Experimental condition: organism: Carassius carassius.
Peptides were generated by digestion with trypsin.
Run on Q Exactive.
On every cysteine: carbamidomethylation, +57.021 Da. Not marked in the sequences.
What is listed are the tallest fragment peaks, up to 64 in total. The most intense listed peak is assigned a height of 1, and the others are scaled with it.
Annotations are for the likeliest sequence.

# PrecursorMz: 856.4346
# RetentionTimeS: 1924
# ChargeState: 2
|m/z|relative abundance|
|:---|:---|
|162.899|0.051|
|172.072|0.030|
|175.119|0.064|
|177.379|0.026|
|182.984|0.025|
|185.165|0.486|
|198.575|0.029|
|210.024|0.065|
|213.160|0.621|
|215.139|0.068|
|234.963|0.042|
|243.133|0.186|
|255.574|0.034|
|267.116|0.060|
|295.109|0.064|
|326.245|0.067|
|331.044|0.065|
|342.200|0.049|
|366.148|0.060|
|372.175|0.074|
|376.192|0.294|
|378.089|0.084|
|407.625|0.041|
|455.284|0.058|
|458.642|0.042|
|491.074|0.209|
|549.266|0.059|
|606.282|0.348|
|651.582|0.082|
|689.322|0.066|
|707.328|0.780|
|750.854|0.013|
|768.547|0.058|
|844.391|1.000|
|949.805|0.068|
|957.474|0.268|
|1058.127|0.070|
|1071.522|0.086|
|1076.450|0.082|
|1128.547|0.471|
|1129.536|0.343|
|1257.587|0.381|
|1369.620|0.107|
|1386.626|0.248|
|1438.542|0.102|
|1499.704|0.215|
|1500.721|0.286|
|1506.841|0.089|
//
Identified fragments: y1 +R = 175.119, y4 +GSG = 376.192, y6 +TE = 606.282, y7 +T = 707.328, y8 +H = 844.391, y9 +L = 957.474, y10 +N = 1071.522, y11 +G = 1128.547, y12 +E = 1257.587, y13 +E = 1386.626, y14 +L = 1499.704, b2 +IV = 213.160, b3 +L = 326.245, b4 +E = 455.284, y7-H2O = 689.322, y13-NH3 = 1369.620, a2 = 185.165, GN internal = 172.072, LE-CO internal = 215.139, LE internal = 243.133, VLE internal = 342.200, LEE internal = 372.175
Suggested sequence: IVLEEGNLHTTEGSGR
Estimated probability: 0.99
PTMs: none
Elemental formula: C71H118N22O27
Calculated mass: 1710.8537 Da
Error: +0.6 ppm
Cleavages seen: 11 of 15
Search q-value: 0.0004
Residues the ladder does not order: I1-V2, T11-E12, G13-G15